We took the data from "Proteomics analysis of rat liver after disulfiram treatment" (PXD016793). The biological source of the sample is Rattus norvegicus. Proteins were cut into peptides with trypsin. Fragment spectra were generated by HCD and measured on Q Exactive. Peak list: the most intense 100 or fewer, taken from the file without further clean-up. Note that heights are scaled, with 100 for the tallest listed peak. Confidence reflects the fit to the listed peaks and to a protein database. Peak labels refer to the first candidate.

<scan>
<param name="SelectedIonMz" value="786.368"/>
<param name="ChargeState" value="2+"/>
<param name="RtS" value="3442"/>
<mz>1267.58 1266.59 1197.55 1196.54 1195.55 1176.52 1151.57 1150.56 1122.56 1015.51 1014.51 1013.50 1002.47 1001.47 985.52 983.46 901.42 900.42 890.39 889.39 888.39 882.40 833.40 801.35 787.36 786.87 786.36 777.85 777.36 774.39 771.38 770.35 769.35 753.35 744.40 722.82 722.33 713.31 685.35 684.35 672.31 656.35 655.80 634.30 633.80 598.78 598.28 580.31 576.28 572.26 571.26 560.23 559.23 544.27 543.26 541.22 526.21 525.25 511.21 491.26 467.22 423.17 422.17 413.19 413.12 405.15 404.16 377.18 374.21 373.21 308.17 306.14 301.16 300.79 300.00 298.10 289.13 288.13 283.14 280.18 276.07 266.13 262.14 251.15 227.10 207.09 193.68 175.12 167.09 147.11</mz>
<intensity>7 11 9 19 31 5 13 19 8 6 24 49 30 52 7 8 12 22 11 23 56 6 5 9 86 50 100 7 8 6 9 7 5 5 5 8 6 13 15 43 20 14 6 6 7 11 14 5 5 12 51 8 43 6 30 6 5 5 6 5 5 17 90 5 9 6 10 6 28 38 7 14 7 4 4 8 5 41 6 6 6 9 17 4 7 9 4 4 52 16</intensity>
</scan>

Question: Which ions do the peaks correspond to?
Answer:
ion	m/z
y1	147.11
y2	262.14
y3	422.17
y4	559.23
y5	672.31
y6	801.35
y7	888.39
y8	1001.47
y9	1195.55
y9++	598.28
y10	1266.59
y10++	633.80
b3	306.14
b4	377.18
b5	571.26
b6	684.35
b7	771.38
b8	900.42
b9	1013.50
b10	1150.56
b11++	655.80
b12++	713.31
y3-H2O	404.16
y3-NH3	405.15
y4-H2O	541.22
y8-H2O	983.46
b3-H2O	288.13
b7-H2O	753.35
b8-H2O	882.40
a5	543.26
a6	656.35
prec-H2O++	777.36
prec-NH3++	777.85
prec++	786.36
int(LH)	251.15
int(AH(+57.02))	266.13
int(C(+57.02)D)	276.07
int(H(+57.02)L-CO)	280.18
int(HC(+57.02))	298.10
int(H(+57.02)L)	308.17
int(HC(+57.02)D)	413.12
int(SELH)	467.22
int(LHC(+57.02)D)	526.21
b3-H2O M+1	289.13
y3 M+1	423.17
y4 M+1	560.23
b5 M+1	572.26
y9++ M+1	598.78
y10++ M+1	634.30
b6 M+1	685.35
prec++ M+1	786.87
y7 M+1	889.39
y7 M+2	890.39
b8 M+1	901.42
y8 M+1	1002.47
b9 M+1	1014.51
b9 M+2	1015.51
b10 M+1	1151.57
y9 M+1	1196.54
y9 M+2	1197.55
y10 M+1	1267.58

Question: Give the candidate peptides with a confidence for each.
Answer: GTFAH(+57.02)LSELHC(+57.02)DK
Confidence: 90%
Close rivals: none close